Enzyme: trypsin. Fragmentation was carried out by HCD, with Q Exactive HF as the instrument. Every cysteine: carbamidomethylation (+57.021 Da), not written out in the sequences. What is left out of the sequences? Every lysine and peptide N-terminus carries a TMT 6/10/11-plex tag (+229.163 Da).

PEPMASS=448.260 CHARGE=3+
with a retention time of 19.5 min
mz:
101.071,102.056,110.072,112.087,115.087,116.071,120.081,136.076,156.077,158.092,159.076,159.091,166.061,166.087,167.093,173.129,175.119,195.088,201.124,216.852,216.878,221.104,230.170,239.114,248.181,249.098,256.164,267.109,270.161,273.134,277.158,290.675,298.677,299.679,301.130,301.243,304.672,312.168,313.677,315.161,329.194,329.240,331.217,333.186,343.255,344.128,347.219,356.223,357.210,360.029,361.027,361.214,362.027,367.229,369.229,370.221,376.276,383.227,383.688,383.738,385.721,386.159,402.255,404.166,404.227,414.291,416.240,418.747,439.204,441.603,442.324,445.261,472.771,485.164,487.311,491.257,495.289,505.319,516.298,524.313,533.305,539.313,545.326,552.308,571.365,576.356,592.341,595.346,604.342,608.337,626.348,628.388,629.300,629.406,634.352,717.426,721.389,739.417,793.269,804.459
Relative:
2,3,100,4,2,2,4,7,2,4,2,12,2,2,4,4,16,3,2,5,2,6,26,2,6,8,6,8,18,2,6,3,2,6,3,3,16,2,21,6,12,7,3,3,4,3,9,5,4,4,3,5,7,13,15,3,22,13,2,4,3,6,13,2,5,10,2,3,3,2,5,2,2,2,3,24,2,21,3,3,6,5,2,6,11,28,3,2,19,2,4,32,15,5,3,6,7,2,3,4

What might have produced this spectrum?
1) TAHSLLSAGTR - 0.99

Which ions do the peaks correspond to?
175.119 = y1, 333.186 = y3, 404.227 = y4, 491.257 = y5, 604.342 = y6, 717.426 = y7, 804.459 = y8, 331.217 = b1, 402.255 = b2, 539.313 = b3, 270.161 = b3++, 626.348 = b4, 313.677 = b4++, 370.221 = b5++, 158.092 = y1-NH3, 608.337 = b4-H2O, 304.672 = b4-H2O++, 361.214 = b5-H2O++, 110.072 = immonium H, 112.087 = immonium R-NH3, 230.170 = whole tag

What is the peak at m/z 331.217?
The peak at m/z 331.217 is assigned to b1, which represents the first residue (T), charge 1+.

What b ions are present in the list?
b1, b2, b3, b4 and b5.